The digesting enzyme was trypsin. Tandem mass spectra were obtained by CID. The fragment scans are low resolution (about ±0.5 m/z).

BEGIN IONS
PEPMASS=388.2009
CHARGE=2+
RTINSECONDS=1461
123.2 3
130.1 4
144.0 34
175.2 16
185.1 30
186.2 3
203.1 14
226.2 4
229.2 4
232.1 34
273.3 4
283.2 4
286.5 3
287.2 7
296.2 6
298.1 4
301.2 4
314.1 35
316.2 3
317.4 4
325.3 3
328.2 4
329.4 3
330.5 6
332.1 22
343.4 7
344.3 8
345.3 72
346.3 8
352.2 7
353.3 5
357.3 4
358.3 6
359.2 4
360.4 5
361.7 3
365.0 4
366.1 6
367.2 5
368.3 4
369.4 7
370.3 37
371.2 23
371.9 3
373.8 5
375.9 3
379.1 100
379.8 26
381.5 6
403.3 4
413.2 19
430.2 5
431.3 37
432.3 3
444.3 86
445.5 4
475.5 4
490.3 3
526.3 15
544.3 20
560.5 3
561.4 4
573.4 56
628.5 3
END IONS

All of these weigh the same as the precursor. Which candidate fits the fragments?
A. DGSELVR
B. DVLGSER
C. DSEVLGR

Choice C, DSEVLGR. Compare the matched b and y ions: 2 for A, 4 for B and 11 for C.

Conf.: near certain
Assigned peaks:
232.1,y2
345.3,y3
444.3,y4
573.4,y5
203.1,b2
332.1,b3
431.3,b4
544.3,b5
328.2,y3-NH3
185.1,b2-H2O
314.1,b3-H2O
413.2,b4-H2O
526.3,b5-H2O
175.2,y1 or a2
379.1,p-H2O²⁺
432.3,b4 M+1
445.5,y4 M+1